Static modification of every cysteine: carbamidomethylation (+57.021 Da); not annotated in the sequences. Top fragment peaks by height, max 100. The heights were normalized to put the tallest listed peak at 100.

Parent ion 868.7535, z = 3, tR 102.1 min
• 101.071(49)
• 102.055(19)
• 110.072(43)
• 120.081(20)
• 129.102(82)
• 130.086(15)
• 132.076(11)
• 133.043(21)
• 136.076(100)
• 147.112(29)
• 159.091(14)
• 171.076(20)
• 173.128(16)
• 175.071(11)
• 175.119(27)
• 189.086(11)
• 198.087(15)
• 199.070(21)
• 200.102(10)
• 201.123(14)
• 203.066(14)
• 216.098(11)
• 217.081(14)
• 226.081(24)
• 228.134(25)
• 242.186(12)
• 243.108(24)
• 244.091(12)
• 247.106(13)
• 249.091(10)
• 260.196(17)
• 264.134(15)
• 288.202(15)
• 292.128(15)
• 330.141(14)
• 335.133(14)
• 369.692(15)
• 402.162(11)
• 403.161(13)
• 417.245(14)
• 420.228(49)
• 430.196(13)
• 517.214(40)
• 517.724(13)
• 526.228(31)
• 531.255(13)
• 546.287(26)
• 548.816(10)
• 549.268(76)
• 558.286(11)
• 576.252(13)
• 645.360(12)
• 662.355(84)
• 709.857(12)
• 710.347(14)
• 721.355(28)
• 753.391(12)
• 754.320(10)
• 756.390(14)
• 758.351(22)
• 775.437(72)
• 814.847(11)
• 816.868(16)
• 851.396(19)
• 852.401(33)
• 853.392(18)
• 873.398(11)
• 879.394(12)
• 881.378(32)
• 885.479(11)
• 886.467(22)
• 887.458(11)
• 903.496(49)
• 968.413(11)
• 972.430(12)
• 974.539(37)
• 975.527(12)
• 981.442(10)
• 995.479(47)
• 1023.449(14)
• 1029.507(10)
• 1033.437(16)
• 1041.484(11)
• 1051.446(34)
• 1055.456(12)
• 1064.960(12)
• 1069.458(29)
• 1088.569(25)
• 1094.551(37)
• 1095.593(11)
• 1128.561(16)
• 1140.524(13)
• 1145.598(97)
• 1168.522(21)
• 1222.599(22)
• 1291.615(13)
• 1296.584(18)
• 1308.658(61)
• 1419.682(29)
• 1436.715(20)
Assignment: SDIKNYCSTVQYGNAQIIECLK, probability 0.99
Formula: C111H178N30O38S2; Intensity explained: 63%; Bond coverage: 18 of 21; Protein's organism: Mus musculus; Measured neutral mass: 2603.239 Da
Ions assigned: 147.112 y1 +K, 260.196 y2 +L, 420.228 y3 +C, 549.268 y4 +E, 662.355 y5 +I, 775.437 y6 +I, 903.496 y7 +Q, 974.539 y8 +A, 1088.569 y9 +N, 1145.598 y10 +G, 1308.658 y11 +Y, 1436.715 y12 +Q, 203.066 b2 +SD, 558.286 b5 +IKN, 721.355 b6 +Y, 881.378 b7 +C, 968.413 b8 +S, 1069.458 b9 +T, 1168.522 b10 +V, 1296.584 b11 +Q, 129.102 y1-H2O, 130.086 y1-NH3, 242.186 y2-H2O, 531.255 y4-H2O, 885.479 y7-H2O, 886.467 y7-NH3, 1128.561 y10-NH3, 1419.682 y12-NH3, 709.857 y12-H2O²⁺, 710.347 y12-NH3²⁺, 1051.446 b9-H2O, 526.228 b9-H2O²⁺, 576.252 b10-NH3²⁺, 175.071 a2, 171.076 ST-H2O internal, 173.128 TV-CO internal, 189.086 ST internal, 200.102 AQ internal, 201.123 TV internal, 228.134 VQ internal, 243.108 GNA internal, 264.134 QY-CO internal, 292.128 QY internal, 335.133 YGN internal, 403.161 IEC internal, 101.071 imm(Q), 102.055 imm(E), 133.043 imm(C(cam)), 136.076 imm(Y)

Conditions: The material is from Mus musculus. The sample: genotype: wild type; material: intestine; extract: integral membrane fraction (carbonate-extracted); time: adult. The digesting enzyme was trypsin.